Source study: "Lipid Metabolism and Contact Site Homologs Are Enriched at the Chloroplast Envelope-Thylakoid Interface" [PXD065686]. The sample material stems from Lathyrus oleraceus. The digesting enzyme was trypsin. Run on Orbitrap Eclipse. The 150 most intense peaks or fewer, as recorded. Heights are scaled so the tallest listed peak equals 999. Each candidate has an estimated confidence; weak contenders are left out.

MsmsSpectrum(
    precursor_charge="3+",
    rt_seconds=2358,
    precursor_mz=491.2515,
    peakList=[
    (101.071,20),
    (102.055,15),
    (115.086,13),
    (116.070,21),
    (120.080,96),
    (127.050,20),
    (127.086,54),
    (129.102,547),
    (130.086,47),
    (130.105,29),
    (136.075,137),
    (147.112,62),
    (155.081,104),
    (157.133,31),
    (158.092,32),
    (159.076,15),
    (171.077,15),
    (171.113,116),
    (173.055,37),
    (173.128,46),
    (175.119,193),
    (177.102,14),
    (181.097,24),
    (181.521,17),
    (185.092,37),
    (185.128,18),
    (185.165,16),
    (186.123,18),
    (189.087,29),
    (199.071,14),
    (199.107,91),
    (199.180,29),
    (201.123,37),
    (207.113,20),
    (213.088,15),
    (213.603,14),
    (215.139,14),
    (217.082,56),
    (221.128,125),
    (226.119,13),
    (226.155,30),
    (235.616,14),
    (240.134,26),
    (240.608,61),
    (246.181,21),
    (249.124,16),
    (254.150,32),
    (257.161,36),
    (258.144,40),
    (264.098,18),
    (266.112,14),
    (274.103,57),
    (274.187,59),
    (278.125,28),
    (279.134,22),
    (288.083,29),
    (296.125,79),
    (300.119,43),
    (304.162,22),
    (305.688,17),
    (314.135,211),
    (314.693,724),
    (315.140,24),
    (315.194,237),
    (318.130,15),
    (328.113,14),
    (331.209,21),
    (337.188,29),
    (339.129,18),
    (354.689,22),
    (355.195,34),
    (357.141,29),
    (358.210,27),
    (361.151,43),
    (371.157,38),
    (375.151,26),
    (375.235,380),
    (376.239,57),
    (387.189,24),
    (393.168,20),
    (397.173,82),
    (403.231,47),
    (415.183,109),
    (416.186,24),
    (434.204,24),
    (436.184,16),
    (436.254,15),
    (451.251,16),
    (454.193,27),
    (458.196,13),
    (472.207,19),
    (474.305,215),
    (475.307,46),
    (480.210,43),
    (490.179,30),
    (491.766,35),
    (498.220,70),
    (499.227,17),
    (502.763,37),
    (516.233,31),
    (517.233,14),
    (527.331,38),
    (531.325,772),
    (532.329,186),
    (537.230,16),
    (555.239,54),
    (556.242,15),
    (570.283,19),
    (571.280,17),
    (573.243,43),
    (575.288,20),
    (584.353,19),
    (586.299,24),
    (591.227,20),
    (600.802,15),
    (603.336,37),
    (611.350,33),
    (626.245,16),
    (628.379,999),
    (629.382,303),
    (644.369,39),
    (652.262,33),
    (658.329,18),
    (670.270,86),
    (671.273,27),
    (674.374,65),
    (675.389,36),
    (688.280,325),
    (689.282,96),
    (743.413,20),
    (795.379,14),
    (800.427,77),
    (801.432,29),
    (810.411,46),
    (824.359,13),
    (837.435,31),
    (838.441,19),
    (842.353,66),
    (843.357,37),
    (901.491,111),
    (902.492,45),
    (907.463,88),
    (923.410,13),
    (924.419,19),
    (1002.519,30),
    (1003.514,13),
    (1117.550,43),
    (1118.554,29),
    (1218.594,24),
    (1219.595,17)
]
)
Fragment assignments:
175.119,y1 +R
274.187,y2 +V
375.235,y3 +T
474.305,y4 +V
531.325,y5 +G
628.379,y6 +P
314.693,y6^2
800.427,y8 +GD
1002.519,y10 +TT
1117.550,y11 +D
1218.594,y12 +T
658.329,y13^2 +P
254.150,b3 +GVP
355.195,b4 +T
158.092,y1-NH3
257.161,y2-NH3
358.210,y3-NH3
611.350,y6-NH3
305.688,y6-H2O^2
600.802,y12-H2O^2
337.188,b4-H2O
923.410,b10-H2O
129.102,a2
226.155,a3
127.086,internal PG-CO
155.081,internal PG
159.076,internal TG
171.113,internal PT-CO
173.055,internal GD
173.128,internal VT-CO
181.097,internal PT-H2O
185.092,internal DP-CO
189.087,internal TD-CO
199.071,internal TD-H2O
199.107,internal PT
201.123,internal VT
213.088,internal DP
217.082,internal TD
240.134,internal GVT-H2O
258.144,internal GVT
274.103,internal TGD
296.125,internal PTD-H2O
300.119,internal TDT-H2O
314.135,internal PTD
318.130,internal TDT
371.157,internal TGDP
375.151,internal DTTG
415.183,internal PTDT
516.233,internal PTDTT
130.105,a2 isotope
315.140,internal PTD isotope
315.194,y6^2 isotope
376.239,y3 isotope
416.186,internal PTDT isotope
475.307,y4 isotope
517.233,internal PTDTT isotope
532.329,y5 isotope
629.382,y6 isotope
801.432,y8 isotope
1003.514,y10 isotope
1118.554,y11 isotope
1219.595,y12 isotope
Peptide matches:
1. GVPTDTTGDPGVTVR, confident
Elemental formula: C61H102N18O24 | Precursor error: +0.8 ppm | Bonds covered: 11 of 14 | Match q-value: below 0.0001 | Taxon: Pisum sativum | Measured neutral mass: 1470.733 Da